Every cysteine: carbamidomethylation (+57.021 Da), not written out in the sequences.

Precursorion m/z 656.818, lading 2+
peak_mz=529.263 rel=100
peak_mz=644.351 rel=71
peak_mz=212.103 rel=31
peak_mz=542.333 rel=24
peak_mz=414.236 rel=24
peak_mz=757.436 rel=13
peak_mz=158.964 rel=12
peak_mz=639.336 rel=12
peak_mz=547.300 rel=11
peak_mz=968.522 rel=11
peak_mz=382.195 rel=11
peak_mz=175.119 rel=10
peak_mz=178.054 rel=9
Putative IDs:
1. DDNPNLPPFQR	99%
Elemental formula: C57H85N17O19; Theoretical neutral mass: 1311.6208 Da; Bond coverage: 5 of 10; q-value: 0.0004; Protein: Albumin (Alb, P02770); Species: Rattus norvegicus
Matched peaks: 175.119 (y1), 547.300 (y4), 644.351 (y5), 757.436 (y6), 968.522 (y8)

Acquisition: Biological source: Rattus norvegicus. Experimental condition: method: nanoLC-MS/MS, data-dependent acquisition, label-free. Enzyme: trypsin.